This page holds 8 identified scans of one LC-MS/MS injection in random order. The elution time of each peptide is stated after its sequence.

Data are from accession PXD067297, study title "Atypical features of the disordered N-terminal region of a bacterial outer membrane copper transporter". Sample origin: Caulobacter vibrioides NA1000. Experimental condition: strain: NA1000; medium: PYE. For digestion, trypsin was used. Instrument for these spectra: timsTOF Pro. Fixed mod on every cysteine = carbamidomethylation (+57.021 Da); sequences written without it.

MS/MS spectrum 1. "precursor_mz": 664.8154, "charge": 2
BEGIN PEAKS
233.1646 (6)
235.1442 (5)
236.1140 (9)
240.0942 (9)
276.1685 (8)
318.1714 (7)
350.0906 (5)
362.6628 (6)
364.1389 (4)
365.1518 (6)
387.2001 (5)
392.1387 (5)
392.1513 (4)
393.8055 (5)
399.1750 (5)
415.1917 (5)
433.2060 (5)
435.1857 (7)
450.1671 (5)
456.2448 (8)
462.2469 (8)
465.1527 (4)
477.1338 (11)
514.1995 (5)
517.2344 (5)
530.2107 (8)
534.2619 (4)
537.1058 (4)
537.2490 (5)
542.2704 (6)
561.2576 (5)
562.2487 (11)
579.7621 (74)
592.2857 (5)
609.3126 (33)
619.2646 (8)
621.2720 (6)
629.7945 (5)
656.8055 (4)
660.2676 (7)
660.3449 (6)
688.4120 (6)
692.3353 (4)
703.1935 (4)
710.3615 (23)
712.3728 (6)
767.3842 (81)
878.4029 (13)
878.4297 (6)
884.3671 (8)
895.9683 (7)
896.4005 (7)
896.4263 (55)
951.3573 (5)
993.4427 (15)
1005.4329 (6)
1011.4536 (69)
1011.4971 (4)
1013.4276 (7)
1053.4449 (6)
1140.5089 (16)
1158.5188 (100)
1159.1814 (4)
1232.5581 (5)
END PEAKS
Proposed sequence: AVFDEGTFWTR
P(correct): 0.99
Peak identities:
BEGIN PEAKS
233.1646 (6) <n/a>
235.1442 (5) <n/a>
236.1140 (9) <n/a>
240.0942 (9) <n/a>
276.1685 (8) <y2>
318.1714 (7) <n/a>
350.0906 (5) <n/a>
362.6628 (6) <n/a>
364.1389 (4) <n/a>
365.1518 (6) <n/a>
387.2001 (5) <n/a>
392.1387 (5) <n/a>
392.1513 (4) <n/a>
393.8055 (5) <n/a>
399.1750 (5) <n/a>
415.1917 (5) <b4-H2O>
433.2060 (5) <b4>
435.1857 (7) <internal EGTF>
450.1671 (5) <n/a>
456.2448 (8) <n/a>
462.2469 (8) <y3>
465.1527 (4) <n/a>
477.1338 (11) <n/a>
514.1995 (5) <n/a>
517.2344 (5) <n/a>
530.2107 (8) <n/a>
534.2619 (4) <n/a>
537.1058 (4) <n/a>
537.2490 (5) <n/a>
542.2704 (6) <n/a>
561.2576 (5) <n/a>
562.2487 (11) <b5>
579.7621 (74) <y9(2+)>
592.2857 (5) <y4-NH3>
609.3126 (33) <y4>
619.2646 (8) <b6>
621.2720 (6) <n/a>
629.7945 (5) <n/a>
656.8055 (4) <n/a>
660.2676 (7) <n/a>
660.3449 (6) <n/a>
688.4120 (6) <n/a>
692.3353 (4) <n/a>
703.1935 (4) <n/a>
710.3615 (23) <y5>
712.3728 (6) <n/a>
767.3842 (81) <y6>
878.4029 (13) <y7-H2O>
878.4297 (6) <n/a>
884.3671 (8) <n/a>
895.9683 (7) <n/a>
896.4005 (7) <n/a>
896.4263 (55) <y7>
951.3573 (5) <n/a>
993.4427 (15) <y8-H2O>
1005.4329 (6) <n/a>
1011.4536 (69) <y8>
1011.4971 (4) <n/a>
1013.4276 (7) <n/a>
1053.4449 (6) <n/a>
1140.5089 (16) <y9-H2O>
1158.5188 (100) <y9>
1159.1814 (4) <n/a>
1232.5581 (5) <n/a>
END PEAKS
Eluted at 41.7 min

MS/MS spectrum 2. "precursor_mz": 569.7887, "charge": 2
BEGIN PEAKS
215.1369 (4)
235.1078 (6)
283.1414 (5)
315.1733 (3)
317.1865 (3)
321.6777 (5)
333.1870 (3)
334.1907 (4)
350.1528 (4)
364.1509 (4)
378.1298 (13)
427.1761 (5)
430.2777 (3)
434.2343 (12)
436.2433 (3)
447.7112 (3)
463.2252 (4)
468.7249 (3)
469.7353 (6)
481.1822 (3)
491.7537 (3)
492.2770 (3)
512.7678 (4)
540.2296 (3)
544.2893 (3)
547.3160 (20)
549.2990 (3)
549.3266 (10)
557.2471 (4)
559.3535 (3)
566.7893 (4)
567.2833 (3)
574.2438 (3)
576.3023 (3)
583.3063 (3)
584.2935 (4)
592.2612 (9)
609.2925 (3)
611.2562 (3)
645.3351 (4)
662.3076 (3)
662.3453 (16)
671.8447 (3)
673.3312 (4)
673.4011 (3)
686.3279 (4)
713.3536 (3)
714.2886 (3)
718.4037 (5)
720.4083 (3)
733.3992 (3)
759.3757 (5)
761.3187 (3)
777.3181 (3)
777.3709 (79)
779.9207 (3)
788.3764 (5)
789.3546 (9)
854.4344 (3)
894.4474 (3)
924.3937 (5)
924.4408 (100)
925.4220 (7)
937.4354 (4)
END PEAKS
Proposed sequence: TLFDDLTTGR
P(correct): 0.99
Peak identities:
BEGIN PEAKS
215.1369 (4) <b2>
235.1078 (6) <n/a>
283.1414 (5) <n/a>
315.1733 (3) <y3-H2O>
317.1865 (3) <n/a>
321.6777 (5) <n/a>
333.1870 (3) <y3>
334.1907 (4) <n/a>
350.1528 (4) <n/a>
364.1509 (4) <n/a>
378.1298 (13) <internal FDD>
427.1761 (5) <n/a>
430.2777 (3) <n/a>
434.2343 (12) <y4>
436.2433 (3) <n/a>
447.7112 (3) <n/a>
463.2252 (4) <n/a>
468.7249 (3) <n/a>
469.7353 (6) <n/a>
481.1822 (3) <n/a>
491.7537 (3) <n/a>
492.2770 (3) <n/a>
512.7678 (4) <n/a>
540.2296 (3) <n/a>
544.2893 (3) <n/a>
547.3160 (20) <y5>
549.2990 (3) <n/a>
549.3266 (10) <n/a>
557.2471 (4) <n/a>
559.3535 (3) <n/a>
566.7893 (4) <n/a>
567.2833 (3) <n/a>
574.2438 (3) <b5-H2O>
576.3023 (3) <n/a>
583.3063 (3) <n/a>
584.2935 (4) <n/a>
592.2612 (9) <b5>
609.2925 (3) <n/a>
611.2562 (3) <n/a>
645.3351 (4) <n/a>
662.3076 (3) <n/a>
662.3453 (16) <y6>
671.8447 (3) <n/a>
673.3312 (4) <n/a>
673.4011 (3) <n/a>
686.3279 (4) <n/a>
713.3536 (3) <n/a>
714.2886 (3) <n/a>
718.4037 (5) <n/a>
720.4083 (3) <n/a>
733.3992 (3) <n/a>
759.3757 (5) <n/a>
761.3187 (3) <n/a>
777.3181 (3) <n/a>
777.3709 (79) <y7>
779.9207 (3) <n/a>
788.3764 (5) <b7-H2O>
789.3546 (9) <n/a>
854.4344 (3) <n/a>
894.4474 (3) <n/a>
924.3937 (5) <n/a>
924.4408 (100) <y8>
925.4220 (7) <n/a>
937.4354 (4) <n/a>
END PEAKS
Eluted at 39.3 min

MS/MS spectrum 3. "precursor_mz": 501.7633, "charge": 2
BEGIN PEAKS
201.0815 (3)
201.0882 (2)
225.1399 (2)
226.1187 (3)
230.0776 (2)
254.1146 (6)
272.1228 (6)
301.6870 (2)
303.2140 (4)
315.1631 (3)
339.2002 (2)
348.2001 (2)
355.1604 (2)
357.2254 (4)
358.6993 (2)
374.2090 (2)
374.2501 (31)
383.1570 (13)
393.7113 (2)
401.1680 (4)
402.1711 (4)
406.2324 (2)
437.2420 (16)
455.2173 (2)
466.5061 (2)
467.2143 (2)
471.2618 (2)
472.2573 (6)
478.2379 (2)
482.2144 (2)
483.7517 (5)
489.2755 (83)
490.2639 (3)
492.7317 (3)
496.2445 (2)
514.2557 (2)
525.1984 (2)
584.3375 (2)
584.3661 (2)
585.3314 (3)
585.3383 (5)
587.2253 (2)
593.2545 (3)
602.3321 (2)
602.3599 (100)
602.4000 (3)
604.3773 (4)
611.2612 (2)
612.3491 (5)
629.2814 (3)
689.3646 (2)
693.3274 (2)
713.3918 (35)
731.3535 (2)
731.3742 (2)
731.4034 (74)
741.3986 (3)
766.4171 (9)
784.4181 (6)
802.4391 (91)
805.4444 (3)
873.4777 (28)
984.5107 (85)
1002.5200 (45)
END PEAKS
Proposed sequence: EAAELDAKR
P(correct): 0.99
Peak identities:
BEGIN PEAKS
201.0815 (3) <n/a>
201.0882 (2) <b2>
225.1399 (2) <n/a>
226.1187 (3) <n/a>
230.0776 (2) <n/a>
254.1146 (6) <b3-H2O>
272.1228 (6) <b3>
301.6870 (2) <y5(2+)>
303.2140 (4) <y2>
315.1631 (3) <internal DAK>
339.2002 (2) <n/a>
348.2001 (2) <n/a>
355.1604 (2) <n/a>
357.2254 (4) <y3-NH3>
358.6993 (2) <n/a>
374.2090 (2) <n/a>
374.2501 (31) <y3>
383.1570 (13) <b4-H2O>
393.7113 (2) <n/a>
401.1680 (4) <b4>
402.1711 (4) <n/a>
406.2324 (2) <n/a>
437.2420 (16) <y8(2+)>
455.2173 (2) <n/a>
466.5061 (2) <n/a>
467.2143 (2) <n/a>
471.2618 (2) <y4-H2O>
472.2573 (6) <y4-NH3>
478.2379 (2) <n/a>
482.2144 (2) <n/a>
483.7517 (5) <n/a>
489.2755 (83) <y4>
490.2639 (3) <n/a>
492.7317 (3) <n/a>
496.2445 (2) <b5-H2O>
514.2557 (2) <b5>
525.1984 (2) <n/a>
584.3375 (2) <n/a>
584.3661 (2) <n/a>
585.3314 (3) <n/a>
585.3383 (5) <y5-NH3>
587.2253 (2) <n/a>
593.2545 (3) <n/a>
602.3321 (2) <n/a>
602.3599 (100) <y5>
602.4000 (3) <n/a>
604.3773 (4) <n/a>
611.2612 (2) <b6-H2O>
612.3491 (5) <n/a>
629.2814 (3) <b6>
689.3646 (2) <n/a>
693.3274 (2) <n/a>
713.3918 (35) <y6-H2O>
731.3535 (2) <n/a>
731.3742 (2) <n/a>
731.4034 (74) <y6>
741.3986 (3) <n/a>
766.4171 (9) <n/a>
784.4181 (6) <y7-H2O>
802.4391 (91) <y7>
805.4444 (3) <n/a>
873.4777 (28) <y8>
984.5107 (85) <n/a>
1002.5200 (45) <parent>
END PEAKS
Eluted at 10.4 min

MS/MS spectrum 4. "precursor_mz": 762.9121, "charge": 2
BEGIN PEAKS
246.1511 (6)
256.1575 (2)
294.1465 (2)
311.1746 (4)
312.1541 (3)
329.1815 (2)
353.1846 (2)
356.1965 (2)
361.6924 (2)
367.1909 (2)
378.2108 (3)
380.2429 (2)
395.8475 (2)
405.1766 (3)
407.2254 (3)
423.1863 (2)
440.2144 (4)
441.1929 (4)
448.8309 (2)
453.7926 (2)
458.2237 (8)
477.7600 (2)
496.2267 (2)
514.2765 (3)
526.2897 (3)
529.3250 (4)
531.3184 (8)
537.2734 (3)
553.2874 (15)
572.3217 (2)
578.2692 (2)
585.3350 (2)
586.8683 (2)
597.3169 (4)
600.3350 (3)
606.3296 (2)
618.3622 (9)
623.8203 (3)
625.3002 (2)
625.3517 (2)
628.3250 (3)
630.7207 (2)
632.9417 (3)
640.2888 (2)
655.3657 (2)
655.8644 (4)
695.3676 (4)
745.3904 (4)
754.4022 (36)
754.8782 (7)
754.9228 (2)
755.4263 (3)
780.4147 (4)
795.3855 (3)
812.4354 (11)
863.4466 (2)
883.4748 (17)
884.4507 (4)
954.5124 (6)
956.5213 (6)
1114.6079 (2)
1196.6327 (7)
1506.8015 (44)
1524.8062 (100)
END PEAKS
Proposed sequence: QSLELAAGHSATIAR
P(correct): 0.99
Peak identities:
BEGIN PEAKS
246.1511 (6) <n/a>
256.1575 (2) <n/a>
294.1465 (2) <n/a>
311.1746 (4) <b3-H2O>
312.1541 (3) <b3-NH3>
329.1815 (2) <b3>
353.1846 (2) <n/a>
356.1965 (2) <n/a>
361.6924 (2) <n/a>
367.1909 (2) <n/a>
378.2108 (3) <y7(2+)>
380.2429 (2) <n/a>
395.8475 (2) <n/a>
405.1766 (3) <n/a>
407.2254 (3) <n/a>
423.1863 (2) <n/a>
440.2144 (4) <b4-H2O>
441.1929 (4) <b4-NH3>
448.8309 (2) <n/a>
453.7926 (2) <n/a>
458.2237 (8) <b4>
477.7600 (2) <y10(2+)>
496.2267 (2) <n/a>
514.2765 (3) <n/a>
526.2897 (3) <n/a>
529.3250 (4) <n/a>
531.3184 (8) <y5>
537.2734 (3) <n/a>
553.2874 (15) <n/a>
572.3217 (2) <n/a>
578.2692 (2) <n/a>
585.3350 (2) <n/a>
586.8683 (2) <n/a>
597.3169 (4) <n/a>
600.3350 (3) <n/a>
606.3296 (2) <n/a>
618.3622 (9) <y6>
623.8203 (3) <n/a>
625.3002 (2) <n/a>
625.3517 (2) <n/a>
628.3250 (3) <n/a>
630.7207 (2) <n/a>
632.9417 (3) <n/a>
640.2888 (2) <n/a>
655.3657 (2) <y13(2+)>
655.8644 (4) <n/a>
695.3676 (4) <b7-H2O>
745.3904 (4) <n/a>
754.4022 (36) <parent-NH3(2+)>
754.8782 (7) <n/a>
754.9228 (2) <n/a>
755.4263 (3) <n/a>
780.4147 (4) <n/a>
795.3855 (3) <n/a>
812.4354 (11) <y8>
863.4466 (2) <n/a>
883.4748 (17) <y9>
884.4507 (4) <n/a>
954.5124 (6) <y10>
956.5213 (6) <n/a>
1114.6079 (2) <n/a>
1196.6327 (7) <y12>
1506.8015 (44) <n/a>
1524.8062 (100) <parent>
END PEAKS
Eluted at 24.8 min

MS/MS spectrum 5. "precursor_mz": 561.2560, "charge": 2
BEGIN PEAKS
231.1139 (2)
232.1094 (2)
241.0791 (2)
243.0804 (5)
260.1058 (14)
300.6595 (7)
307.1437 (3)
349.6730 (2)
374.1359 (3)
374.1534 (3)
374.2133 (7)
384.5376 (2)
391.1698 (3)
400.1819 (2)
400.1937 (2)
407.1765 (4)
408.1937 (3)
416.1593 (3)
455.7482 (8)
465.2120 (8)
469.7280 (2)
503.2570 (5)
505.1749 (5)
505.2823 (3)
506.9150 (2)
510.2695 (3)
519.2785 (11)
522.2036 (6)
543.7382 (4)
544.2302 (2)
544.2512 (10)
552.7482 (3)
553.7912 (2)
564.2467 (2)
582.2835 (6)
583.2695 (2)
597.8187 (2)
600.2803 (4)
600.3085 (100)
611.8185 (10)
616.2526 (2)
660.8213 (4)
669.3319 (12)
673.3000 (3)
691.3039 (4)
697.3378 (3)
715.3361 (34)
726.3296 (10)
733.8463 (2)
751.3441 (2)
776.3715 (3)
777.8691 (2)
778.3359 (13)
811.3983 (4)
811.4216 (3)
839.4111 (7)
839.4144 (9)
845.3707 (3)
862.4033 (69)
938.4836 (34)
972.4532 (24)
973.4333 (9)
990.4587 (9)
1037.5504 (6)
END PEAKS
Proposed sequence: MQFDPEQAR
P(correct): 0.99
Peak identities:
BEGIN PEAKS
231.1139 (2) <n/a>
232.1094 (2) <a2>
241.0791 (2) <n/a>
243.0804 (5) <b2-NH3>
260.1058 (14) <b2>
300.6595 (7) <y5(2+)>
307.1437 (3) <n/a>
349.6730 (2) <n/a>
374.1359 (3) <n/a>
374.1534 (3) <n/a>
374.2133 (7) <y3>
384.5376 (2) <n/a>
391.1698 (3) <n/a>
400.1819 (2) <n/a>
400.1937 (2) <n/a>
407.1765 (4) <b3>
408.1937 (3) <n/a>
416.1593 (3) <n/a>
455.7482 (8) <n/a>
465.2120 (8) <n/a>
469.7280 (2) <n/a>
503.2570 (5) <y4>
505.1749 (5) <b4-NH3>
505.2823 (3) <n/a>
506.9150 (2) <n/a>
510.2695 (3) <n/a>
519.2785 (11) <n/a>
522.2036 (6) <b4>
543.7382 (4) <n/a>
544.2302 (2) <n/a>
544.2512 (10) <n/a>
552.7482 (3) <n/a>
553.7912 (2) <n/a>
564.2467 (2) <n/a>
582.2835 (6) <n/a>
583.2695 (2) <n/a>
597.8187 (2) <n/a>
600.2803 (4) <n/a>
600.3085 (100) <y5>
611.8185 (10) <n/a>
616.2526 (2) <n/a>
660.8213 (4) <n/a>
669.3319 (12) <n/a>
673.3000 (3) <n/a>
691.3039 (4) <n/a>
697.3378 (3) <n/a>
715.3361 (34) <y6>
726.3296 (10) <n/a>
733.8463 (2) <n/a>
751.3441 (2) <n/a>
776.3715 (3) <n/a>
777.8691 (2) <n/a>
778.3359 (13) <n/a>
811.3983 (4) <n/a>
811.4216 (3) <n/a>
839.4111 (7) <n/a>
839.4144 (9) <n/a>
845.3707 (3) <y7-NH3>
862.4033 (69) <y7>
938.4836 (34) <n/a>
972.4532 (24) <y8-H2O>
973.4333 (9) <y8-NH3>
990.4587 (9) <y8>
1037.5504 (6) <n/a>
END PEAKS
Eluted at 23.9 min

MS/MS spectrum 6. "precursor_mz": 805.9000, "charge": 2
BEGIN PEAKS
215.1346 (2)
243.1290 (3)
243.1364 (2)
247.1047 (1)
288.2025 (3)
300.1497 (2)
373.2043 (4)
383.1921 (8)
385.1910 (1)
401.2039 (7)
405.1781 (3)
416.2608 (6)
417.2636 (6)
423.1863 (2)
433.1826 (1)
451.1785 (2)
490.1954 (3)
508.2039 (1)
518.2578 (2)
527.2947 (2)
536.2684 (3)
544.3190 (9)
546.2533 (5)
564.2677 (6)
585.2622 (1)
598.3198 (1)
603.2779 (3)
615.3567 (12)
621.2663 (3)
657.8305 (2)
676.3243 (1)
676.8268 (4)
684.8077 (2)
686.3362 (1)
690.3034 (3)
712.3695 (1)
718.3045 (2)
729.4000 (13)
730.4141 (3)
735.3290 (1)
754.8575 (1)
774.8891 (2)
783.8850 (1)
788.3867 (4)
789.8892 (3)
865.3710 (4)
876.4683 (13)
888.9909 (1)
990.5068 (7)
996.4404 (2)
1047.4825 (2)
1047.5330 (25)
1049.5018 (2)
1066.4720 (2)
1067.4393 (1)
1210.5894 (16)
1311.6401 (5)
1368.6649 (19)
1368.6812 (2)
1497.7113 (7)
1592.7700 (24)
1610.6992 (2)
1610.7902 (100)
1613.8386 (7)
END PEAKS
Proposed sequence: IEGTYGNFNAQQLR
P(correct): 0.99
Peak identities:
BEGIN PEAKS
215.1346 (2) <n/a>
243.1290 (3) <n/a>
243.1364 (2) <b2>
247.1047 (1) <n/a>
288.2025 (3) <y2>
300.1497 (2) <n/a>
373.2043 (4) <n/a>
383.1921 (8) <b4-H2O>
385.1910 (1) <n/a>
401.2039 (7) <b4>
405.1781 (3) <n/a>
416.2608 (6) <y3>
417.2636 (6) <n/a>
423.1863 (2) <n/a>
433.1826 (1) <internal GNFN>
451.1785 (2) <internal EGTY>
490.1954 (3) <n/a>
508.2039 (1) <n/a>
518.2578 (2) <n/a>
527.2947 (2) <y4-NH3>
536.2684 (3) <a5>
544.3190 (9) <y4>
546.2533 (5) <b5-H2O>
564.2677 (6) <b5>
585.2622 (1) <n/a>
598.3198 (1) <n/a>
603.2779 (3) <b6-H2O>
615.3567 (12) <y5>
621.2663 (3) <n/a>
657.8305 (2) <n/a>
676.3243 (1) <y12-NH3(2+)>
676.8268 (4) <n/a>
684.8077 (2) <n/a>
686.3362 (1) <n/a>
690.3034 (3) <n/a>
712.3695 (1) <y6-NH3>
718.3045 (2) <b7-NH3>
729.4000 (13) <y6>
730.4141 (3) <n/a>
735.3290 (1) <b7>
754.8575 (1) <n/a>
774.8891 (2) <n/a>
783.8850 (1) <n/a>
788.3867 (4) <n/a>
789.8892 (3) <n/a>
865.3710 (4) <b8-NH3>
876.4683 (13) <y7>
888.9909 (1) <n/a>
990.5068 (7) <y8>
996.4404 (2) <b9>
1047.4825 (2) <n/a>
1047.5330 (25) <y9>
1049.5018 (2) <n/a>
1066.4720 (2) <n/a>
1067.4393 (1) <n/a>
1210.5894 (16) <y10>
1311.6401 (5) <y11>
1368.6649 (19) <y12>
1368.6812 (2) <n/a>
1497.7113 (7) <y13>
1592.7700 (24) <n/a>
1610.6992 (2) <n/a>
1610.7902 (100) <parent>
1613.8386 (7) <n/a>
END PEAKS
Eluted at 30.2 min

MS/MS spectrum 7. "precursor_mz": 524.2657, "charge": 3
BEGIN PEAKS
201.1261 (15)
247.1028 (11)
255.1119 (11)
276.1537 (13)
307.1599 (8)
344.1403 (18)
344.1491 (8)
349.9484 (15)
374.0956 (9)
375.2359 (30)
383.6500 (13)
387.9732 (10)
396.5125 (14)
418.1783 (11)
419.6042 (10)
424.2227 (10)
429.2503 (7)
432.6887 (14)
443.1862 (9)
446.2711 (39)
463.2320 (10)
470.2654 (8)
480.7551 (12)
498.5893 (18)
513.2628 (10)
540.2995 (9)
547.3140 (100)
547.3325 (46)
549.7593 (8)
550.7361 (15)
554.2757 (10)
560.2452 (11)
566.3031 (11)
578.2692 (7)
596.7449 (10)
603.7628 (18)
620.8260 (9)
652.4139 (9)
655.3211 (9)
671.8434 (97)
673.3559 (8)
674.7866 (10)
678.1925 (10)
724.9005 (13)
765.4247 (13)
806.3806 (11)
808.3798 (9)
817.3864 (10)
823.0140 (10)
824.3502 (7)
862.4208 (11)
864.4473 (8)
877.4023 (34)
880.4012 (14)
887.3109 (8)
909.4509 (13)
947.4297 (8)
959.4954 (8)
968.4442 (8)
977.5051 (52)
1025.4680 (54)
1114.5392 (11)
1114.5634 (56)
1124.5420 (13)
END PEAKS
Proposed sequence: DLDLHPDAFTAVTR
P(correct): 0.99
Peak identities:
BEGIN PEAKS
201.1261 (15) <a2>
247.1028 (11) <n/a>
255.1119 (11) <n/a>
276.1537 (13) <n/a>
307.1599 (8) <n/a>
344.1403 (18) <n/a>
344.1491 (8) <b3>
349.9484 (15) <n/a>
374.0956 (9) <n/a>
375.2359 (30) <y3>
383.6500 (13) <n/a>
387.9732 (10) <n/a>
396.5125 (14) <n/a>
418.1783 (11) <n/a>
419.6042 (10) <n/a>
424.2227 (10) <n/a>
429.2503 (7) <y4-NH3>
432.6887 (14) <n/a>
443.1862 (9) <n/a>
446.2711 (39) <y4>
463.2320 (10) <internal DLHP>
470.2654 (8) <n/a>
480.7551 (12) <n/a>
498.5893 (18) <n/a>
513.2628 (10) <n/a>
540.2995 (9) <n/a>
547.3140 (100) <y5>
547.3325 (46) <n/a>
549.7593 (8) <n/a>
550.7361 (15) <n/a>
554.2757 (10) <n/a>
560.2452 (11) <n/a>
566.3031 (11) <n/a>
578.2692 (7) <n/a>
596.7449 (10) <n/a>
603.7628 (18) <n/a>
620.8260 (9) <n/a>
652.4139 (9) <n/a>
655.3211 (9) <n/a>
671.8434 (97) <y12(2+)>
673.3559 (8) <n/a>
674.7866 (10) <n/a>
678.1925 (10) <n/a>
724.9005 (13) <n/a>
765.4247 (13) <y7>
806.3806 (11) <b7>
808.3798 (9) <n/a>
817.3864 (10) <n/a>
823.0140 (10) <n/a>
824.3502 (7) <n/a>
862.4208 (11) <n/a>
864.4473 (8) <n/a>
877.4023 (34) <b8>
880.4012 (14) <n/a>
887.3109 (8) <n/a>
909.4509 (13) <n/a>
947.4297 (8) <n/a>
959.4954 (8) <y9-H2O>
968.4442 (8) <n/a>
977.5051 (52) <y9>
1025.4680 (54) <n/a>
1114.5392 (11) <n/a>
1114.5634 (56) <y10>
1124.5420 (13) <n/a>
END PEAKS
Eluted at 39.0 min

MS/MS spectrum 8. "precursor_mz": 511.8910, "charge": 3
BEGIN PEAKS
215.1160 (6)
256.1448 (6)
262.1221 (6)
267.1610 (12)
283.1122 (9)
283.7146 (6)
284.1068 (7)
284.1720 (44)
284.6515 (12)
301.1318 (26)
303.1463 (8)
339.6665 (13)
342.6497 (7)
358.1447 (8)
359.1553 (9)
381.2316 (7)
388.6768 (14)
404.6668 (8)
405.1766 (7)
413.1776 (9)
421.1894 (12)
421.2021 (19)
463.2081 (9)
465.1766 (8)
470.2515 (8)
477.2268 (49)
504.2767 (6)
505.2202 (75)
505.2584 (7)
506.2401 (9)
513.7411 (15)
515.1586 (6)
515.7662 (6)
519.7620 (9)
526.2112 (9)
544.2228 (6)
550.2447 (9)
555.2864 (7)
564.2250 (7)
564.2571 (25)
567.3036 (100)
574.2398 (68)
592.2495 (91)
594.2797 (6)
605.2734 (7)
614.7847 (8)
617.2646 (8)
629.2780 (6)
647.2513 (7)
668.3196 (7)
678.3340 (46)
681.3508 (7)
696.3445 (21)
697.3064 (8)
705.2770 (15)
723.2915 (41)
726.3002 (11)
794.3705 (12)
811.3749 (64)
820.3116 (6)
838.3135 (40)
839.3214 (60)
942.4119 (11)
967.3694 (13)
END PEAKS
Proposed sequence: HYGFSMDEPWHK
P(correct): 0.99
Peak identities:
BEGIN PEAKS
215.1160 (6) <n/a>
256.1448 (6) <n/a>
262.1221 (6) <n/a>
267.1610 (12) <n/a>
283.1122 (9) <n/a>
283.7146 (6) <n/a>
284.1068 (7) <n/a>
284.1720 (44) <y2>
284.6515 (12) <n/a>
301.1318 (26) <b2>
303.1463 (8) <n/a>
339.6665 (13) <y5-H2O(2+)>
342.6497 (7) <n/a>
358.1447 (8) <b3>
359.1553 (9) <n/a>
381.2316 (7) <n/a>
388.6768 (14) <n/a>
404.6668 (8) <n/a>
405.1766 (7) <n/a>
413.1776 (9) <n/a>
421.1894 (12) <n/a>
421.2021 (19) <n/a>
463.2081 (9) <n/a>
465.1766 (8) <n/a>
470.2515 (8) <y3>
477.2268 (49) <a4>
504.2767 (6) <n/a>
505.2202 (75) <b4>
505.2584 (7) <n/a>
506.2401 (9) <n/a>
513.7411 (15) <n/a>
515.1586 (6) <n/a>
515.7662 (6) <n/a>
519.7620 (9) <n/a>
526.2112 (9) <n/a>
544.2228 (6) <n/a>
550.2447 (9) <internal EPWH>
555.2864 (7) <n/a>
564.2250 (7) <n/a>
564.2571 (25) <a5>
567.3036 (100) <y4>
574.2398 (68) <b5-H2O>
592.2495 (91) <b5>
594.2797 (6) <n/a>
605.2734 (7) <n/a>
614.7847 (8) <n/a>
617.2646 (8) <y10(2+)>
629.2780 (6) <n/a>
647.2513 (7) <n/a>
668.3196 (7) <n/a>
678.3340 (46) <y5-H2O>
681.3508 (7) <n/a>
696.3445 (21) <y5>
697.3064 (8) <n/a>
705.2770 (15) <b6-H2O>
723.2915 (41) <b6>
726.3002 (11) <n/a>
794.3705 (12) <n/a>
811.3749 (64) <y6>
820.3116 (6) <b7-H2O>
838.3135 (40) <b7>
839.3214 (60) <n/a>
942.4119 (11) <y7>
967.3694 (13) <b8>
END PEAKS
Eluted at 30.1 min